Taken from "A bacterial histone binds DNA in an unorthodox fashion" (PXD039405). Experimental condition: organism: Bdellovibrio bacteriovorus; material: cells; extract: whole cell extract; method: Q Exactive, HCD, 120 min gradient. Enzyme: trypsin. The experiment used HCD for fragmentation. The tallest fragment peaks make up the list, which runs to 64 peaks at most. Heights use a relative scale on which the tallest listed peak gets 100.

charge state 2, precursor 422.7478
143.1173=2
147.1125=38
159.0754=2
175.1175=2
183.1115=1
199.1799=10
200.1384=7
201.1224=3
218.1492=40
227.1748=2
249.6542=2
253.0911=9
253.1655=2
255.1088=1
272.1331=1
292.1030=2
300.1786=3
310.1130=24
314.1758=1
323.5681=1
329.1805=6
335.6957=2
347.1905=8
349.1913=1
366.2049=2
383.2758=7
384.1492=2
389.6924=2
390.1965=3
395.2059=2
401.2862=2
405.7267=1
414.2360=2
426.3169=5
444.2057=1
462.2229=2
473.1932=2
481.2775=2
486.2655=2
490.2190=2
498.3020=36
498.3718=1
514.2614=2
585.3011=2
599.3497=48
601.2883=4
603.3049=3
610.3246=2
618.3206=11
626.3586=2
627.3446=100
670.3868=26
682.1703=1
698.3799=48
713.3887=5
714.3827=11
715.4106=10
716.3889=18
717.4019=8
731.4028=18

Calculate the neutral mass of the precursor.
By the relation M = (m/z − 1.00728) × 2, M is 843.481 Da.

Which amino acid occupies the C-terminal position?
K (lysine).

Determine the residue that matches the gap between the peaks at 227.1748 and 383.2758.
Gap of 156.1010 observed, consistent with residue mass 156.1011 for arginine (R).

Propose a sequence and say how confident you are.
LLRDEAK (0.99)

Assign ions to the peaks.
| m/z | ion |
|---|---|
| 147.1125 | y1 |
| 218.1492 | y2 |
| 347.1905 | y3 |
| 462.2229 | y4 |
| 618.3206 | y5 |
| 731.4028 | y6 |
| 366.2049 | y6^2 |
| 227.1748 | b2 |
| 383.2758 | b3 |
| 498.3020 | b4 |
| 249.6542 | b4^2 |
| 627.3446 | b5 |
| 314.1758 | b5^2 |
| 698.3799 | b6 |
| 200.1384 | y2-18 |
| 201.1224 | y2-17 |
| 329.1805 | y3-18 |
| 444.2057 | y4-18 |
| 601.2883 | y5-17 |
| 713.3887 | y6-18 |
| 714.3827 | y6-17 |
| 481.2775 | b4-17 |
| 199.1799 | a2 |
| 599.3497 | a5 |
| 670.3868 | a6 |
| 414.2360 | precursor-17^2 |
| 272.1331 | internal RD |
| 514.2614 | internal LRDE |

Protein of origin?
Electron transfer flavoprotein subunit beta (B9G79_00050, A0A1Z3N3K9, Bdellovibrio bacteriovorus), residues 249 to 255 (shared; other genes: 3).

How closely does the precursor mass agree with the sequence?
A theoretical m/z of 422.7480 puts the error at -0.4 ppm.

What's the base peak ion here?
m/z: 627.3446 | Ion: b5 | Description: the first 5 residues (LLRDE), charge 1+

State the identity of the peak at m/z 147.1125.
The peak at m/z 147.1125 comes from y1, that is, the last residue (K), charge 1+.